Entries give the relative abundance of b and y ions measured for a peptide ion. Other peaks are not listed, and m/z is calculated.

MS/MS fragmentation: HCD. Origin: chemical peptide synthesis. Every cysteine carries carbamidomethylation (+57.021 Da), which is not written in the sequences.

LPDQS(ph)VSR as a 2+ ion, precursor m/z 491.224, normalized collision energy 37
175.119;1.000 <y1> | 211.144;0.120 <b2> | 262.151;0.390 <y2> | 361.219;0.340 <y3> | 434.682;0.700 <y7^2+> | 771.303;0.240 <y6> | 868.356;0.140 <y7>

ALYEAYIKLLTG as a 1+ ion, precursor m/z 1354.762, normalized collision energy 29
348.192;0.080 <b3> | 477.234;0.150 <b4> | 531.350;0.280 <y5> | 548.271;0.410 <b5> | 644.434;0.080 <y6> | 711.335;0.830 <b6> | 807.497;0.040 <y7> | 824.419;0.480 <b7>
878.535;0.030 <y8> | 952.514;0.090 <b8> | 1065.598;1.000 <b9> | 1170.641;0.020 <y10> | 1178.682;0.620 <b10> | 1279.730;0.190 <b11>

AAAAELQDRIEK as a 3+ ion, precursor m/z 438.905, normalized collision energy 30
143.081;0.800 <b2> | 147.113;0.300 <y1> | 214.119;0.140 <b3> | 276.155;0.060 <y2> | 285.156;0.050 <b4> | 389.239;0.040 <y3> | 394.717;0.030 <y6^2+> | 451.259;0.270 <y7^2+>
515.780;0.380 <y8^2+> | 545.341;0.150 <y4> | 551.299;0.810 <y9^2+> | 586.817;1.000 <y10^2+> | 622.336;0.280 <y11^2+> | 660.367;0.220 <y5> | 788.426;0.370 <y6> | 901.510;0.320 <y7>
1030.553;0.160 <y8> | 1101.590;0.040 <y9>

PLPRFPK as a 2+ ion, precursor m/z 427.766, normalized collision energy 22
211.144;0.310 <b2> | 244.166;0.020 <y2> | 322.698;0.080 <y5^2+> | 379.240;0.030 <y6^2+> | 611.366;0.020 <b5> | 644.388;1.000 <y5> | 757.472;0.050 <y6>

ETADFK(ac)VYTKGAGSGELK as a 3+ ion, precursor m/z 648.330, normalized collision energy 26
147.113;0.090 <y1> | 231.098;0.080 <b2> | 260.197;0.100 <y2> | 423.738;0.090 <y9^2+> | 474.261;0.130 <y10^2+> | 533.293;0.020 <y5> | 555.793;0.450 <y11^2+> | 590.314;0.110 <y6>
605.327;0.590 <y12^2+> | 661.352;0.050 <y7> | 690.380;1.000 <y13^2+> | 718.373;0.220 <y8> | 763.914;0.800 <y14^2+> | 821.428;0.760 <y15^2+> | 846.468;0.060 <y9> | 856.946;0.840 <y16^2+>
907.470;0.070 <y17^2+> | 947.516;0.050 <y10> | 1110.579;0.110 <y11> | 1209.647;0.020 <y12>

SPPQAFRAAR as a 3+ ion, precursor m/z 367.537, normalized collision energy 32
175.119;0.080 <y1> | 185.092;0.060 <b2> | 317.193;0.030 <y3> | 346.204;0.040 <y6^2+> | 392.709;0.030 <b7^2+> | 410.233;0.110 <y7^2+> | 458.759;1.000 <y8^2+> | 507.286;0.030 <y9^2+>
691.400;0.020 <y6>

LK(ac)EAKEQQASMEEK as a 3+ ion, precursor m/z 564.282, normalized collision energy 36
147.113;0.670 <y1> | 276.155;0.910 <y2> | 284.197;0.990 <b2> | 405.198;0.360 <y3> | 413.239;0.440 <b3> | 484.277;0.280 <b4> | 536.238;0.430 <y4> | 604.285;0.550 <y10^2+>
623.271;0.910 <y5> | 639.803;0.450 <y11^2+> | 694.308;1.000 <y6> | 704.325;0.480 <y12^2+> | 741.414;0.090 <b6> | 789.377;0.960 <y13^2+> | 822.366;0.320 <y7> | 869.473;0.110 <b7>
950.425;0.370 <y8> | 1079.467;0.710 <y9> | 1207.562;0.110 <y10> | 1278.599;0.090 <y11>

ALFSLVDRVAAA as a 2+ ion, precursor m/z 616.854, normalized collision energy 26
161.092;0.330 <y2> | 185.128;0.400 <b2> | 232.129;0.080 <y3> | 331.198;0.020 <y4> | 332.197;0.170 <b3> | 407.743;0.030 <y8^2+> | 419.229;0.160 <b4> | 451.758;0.190 <b8^2+>
487.299;0.240 <y5> | 501.293;0.150 <b9^2+> | 524.793;0.170 <y10^2+> | 532.313;0.080 <b5> | 536.811;0.180 <b10^2+> | 572.330;0.070 <b11^2+> | 602.326;0.430 <y6> | 631.381;0.040 <b6>
701.394;1.000 <y7> | 746.408;0.010 <b7> | 814.478;0.450 <y8> | 901.510;0.880 <y9> | 902.509;0.490 <b8> | 1001.578;0.350 <b9> | 1048.579;0.600 <y10> | 1072.615;0.590 <b10>
1143.652;0.030 <b11>